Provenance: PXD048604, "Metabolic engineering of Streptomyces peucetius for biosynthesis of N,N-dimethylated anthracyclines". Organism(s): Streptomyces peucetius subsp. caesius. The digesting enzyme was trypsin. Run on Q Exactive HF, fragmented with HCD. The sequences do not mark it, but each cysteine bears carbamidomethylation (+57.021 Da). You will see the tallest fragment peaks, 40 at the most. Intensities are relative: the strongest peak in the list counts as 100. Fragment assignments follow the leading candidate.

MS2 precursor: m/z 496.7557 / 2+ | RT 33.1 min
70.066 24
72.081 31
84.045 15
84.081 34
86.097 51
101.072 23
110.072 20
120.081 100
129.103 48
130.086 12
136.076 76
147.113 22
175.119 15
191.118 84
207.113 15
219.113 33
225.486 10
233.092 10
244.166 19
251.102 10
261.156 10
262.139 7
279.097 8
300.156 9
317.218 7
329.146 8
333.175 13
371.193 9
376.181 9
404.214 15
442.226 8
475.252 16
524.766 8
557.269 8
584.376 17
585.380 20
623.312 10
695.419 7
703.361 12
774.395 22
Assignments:
- y1, 147.113
- y2, 262.139
- y3, 333.175
- y4, 404.214
- y5, 475.252
- y7, 703.361
- y8, 774.395
- b2, 219.113
- y1-H2O, 129.103
- y1-NH3, 130.086
- a2, 191.118
- int ADI, 300.156
- int AAAD, 329.146
- int ADIA, 371.193
- Imm-K-NH3, 84.081
- Imm-L/I, 86.097
- Imm-F, 120.081
Proposed peptide: AFADIAAADK - high, 99%
PTMs: none; Elemental formula: C44H69N11O15; Monoisotopic mass: 991.4975 Da; Precursor error: -0.6 ppm; Bond coverage: 7 of 9; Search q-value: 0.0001; Organism: Streptomyces peucetius; Observed mass: 991.497 Da; Order taken from the database: A1-F2, D4-I5